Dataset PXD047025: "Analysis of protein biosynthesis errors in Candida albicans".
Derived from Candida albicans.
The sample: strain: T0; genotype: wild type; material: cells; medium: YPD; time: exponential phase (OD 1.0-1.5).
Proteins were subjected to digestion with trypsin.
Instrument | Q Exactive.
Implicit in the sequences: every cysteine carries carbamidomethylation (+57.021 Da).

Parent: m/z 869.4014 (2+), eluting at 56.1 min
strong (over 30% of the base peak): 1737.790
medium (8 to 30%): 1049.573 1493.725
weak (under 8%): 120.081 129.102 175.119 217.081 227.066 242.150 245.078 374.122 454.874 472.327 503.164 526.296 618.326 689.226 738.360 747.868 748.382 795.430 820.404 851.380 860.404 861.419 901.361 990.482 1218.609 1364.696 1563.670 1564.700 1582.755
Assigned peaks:
1737.790,p
1049.573,y8
1493.725,y12
1364.696,y11
374.122,b3
175.119,y1
820.404,y6-NH3
1563.670,b13
618.326,y10^2+
860.404,p-H2O^2+
245.078,b2
503.164,b4
901.361,b8
1218.609,y10-NH3
689.226,b6
738.360,y12-H2O^2+
227.066,b2-H2O
217.081,a2
Ranking:
1. (ac)-SDEEADVLYEVRDR (confidence 0.90)
Modifications: acetylation on the N-terminus
Formula: C72H112N20O30
Explained intensity: 88%
Bonds covered: 6 of 13
Protein: Dodecenoyl-CoA isomerase (ECI1, Q5A318)
Location: 31-44
Organism: Candida albicans
Residues the ladder does not order: S1-D2, A5-D6, V7-L8, Y9-D13